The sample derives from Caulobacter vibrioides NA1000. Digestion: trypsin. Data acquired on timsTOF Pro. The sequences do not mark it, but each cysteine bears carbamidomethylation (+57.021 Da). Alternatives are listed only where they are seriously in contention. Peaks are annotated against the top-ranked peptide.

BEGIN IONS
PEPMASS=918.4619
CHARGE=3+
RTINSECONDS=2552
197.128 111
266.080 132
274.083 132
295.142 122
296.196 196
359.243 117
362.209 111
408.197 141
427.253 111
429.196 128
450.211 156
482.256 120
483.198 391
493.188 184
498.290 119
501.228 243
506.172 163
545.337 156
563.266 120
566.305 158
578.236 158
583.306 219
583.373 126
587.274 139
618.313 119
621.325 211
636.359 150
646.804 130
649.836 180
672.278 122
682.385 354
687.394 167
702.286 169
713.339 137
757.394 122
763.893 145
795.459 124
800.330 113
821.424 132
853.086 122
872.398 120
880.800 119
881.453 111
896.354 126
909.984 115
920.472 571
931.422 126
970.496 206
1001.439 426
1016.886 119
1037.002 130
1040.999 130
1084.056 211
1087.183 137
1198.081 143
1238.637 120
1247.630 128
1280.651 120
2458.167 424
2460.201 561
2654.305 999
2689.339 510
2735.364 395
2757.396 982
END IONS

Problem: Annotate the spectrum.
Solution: y4+ 450.211, y5+ +H 587.274, y6+ +D 702.286, y7++ +L 408.197, y9+ +AD 1001.439, y9++ 501.228, y22+ 2458.167, y23+++ +V 853.086, y24+ +P 2654.305, b2+ +VP 197.128, b3+ +V 296.196, b6+ +GTE 583.306, b7+ +V 682.385, b8+ +L 795.459, b14++ 763.893, b20++ 1084.056

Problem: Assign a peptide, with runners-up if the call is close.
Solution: VPVGTEVLEEDKETLIADLDHAGM[Oxidation]R 0.99